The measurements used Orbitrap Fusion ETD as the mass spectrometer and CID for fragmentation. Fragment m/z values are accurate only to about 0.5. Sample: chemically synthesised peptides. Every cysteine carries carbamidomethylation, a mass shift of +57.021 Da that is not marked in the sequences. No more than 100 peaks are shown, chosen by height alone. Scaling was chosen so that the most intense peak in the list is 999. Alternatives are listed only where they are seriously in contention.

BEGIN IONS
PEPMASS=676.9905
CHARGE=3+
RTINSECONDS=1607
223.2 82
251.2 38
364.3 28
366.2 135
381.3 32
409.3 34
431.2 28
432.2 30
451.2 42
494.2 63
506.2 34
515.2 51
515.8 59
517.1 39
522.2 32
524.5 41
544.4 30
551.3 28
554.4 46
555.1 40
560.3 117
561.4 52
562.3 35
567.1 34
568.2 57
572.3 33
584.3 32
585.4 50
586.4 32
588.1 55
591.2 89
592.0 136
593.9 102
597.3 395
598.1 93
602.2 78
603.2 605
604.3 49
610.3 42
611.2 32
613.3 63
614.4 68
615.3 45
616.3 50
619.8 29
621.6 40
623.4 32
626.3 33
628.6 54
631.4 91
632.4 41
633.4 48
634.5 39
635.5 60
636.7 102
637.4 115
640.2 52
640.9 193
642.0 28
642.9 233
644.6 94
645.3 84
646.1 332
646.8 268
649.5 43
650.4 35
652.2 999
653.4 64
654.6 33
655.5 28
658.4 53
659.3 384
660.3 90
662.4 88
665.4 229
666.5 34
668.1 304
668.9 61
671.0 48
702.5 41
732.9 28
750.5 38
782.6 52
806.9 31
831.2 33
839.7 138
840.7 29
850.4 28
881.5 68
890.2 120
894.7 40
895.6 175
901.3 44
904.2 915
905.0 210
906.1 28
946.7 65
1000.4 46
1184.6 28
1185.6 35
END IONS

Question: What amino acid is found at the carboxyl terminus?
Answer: G (glycine).

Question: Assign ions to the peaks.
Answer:
- y2 or a2, 223.2
- b2, 251.2
- b3, 364.3
- b14+++, 560.3
- y15+++, 593.9
- b15+++, 603.2
- b5, 614.4
- y5, 626.3
- y16+++, 631.4
- b11++, 645.3
- b16+++, 652.2
- b14++, 839.7
- y15++, 890.2
- b8, 901.3
- b15++, 904.2
- y8, 1000.4

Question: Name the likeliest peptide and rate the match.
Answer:
- HLIIHTGEKPYNCNEFG (prob. 99%)

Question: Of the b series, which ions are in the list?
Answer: b2, b3, b5, b8, b11, b14, b15 and b16.

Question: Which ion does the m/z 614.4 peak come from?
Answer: mz=614.4; ion=b5; description=the first 5 residues (HLIIH), charge 1+

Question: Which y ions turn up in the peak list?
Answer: y5, y8, y15 and y16.

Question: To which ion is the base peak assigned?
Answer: The signal at m/z 652.2 corresponds to b16+++, namely the first 16 residues (HLIIHTGEKPYNCNEF), charge 3+.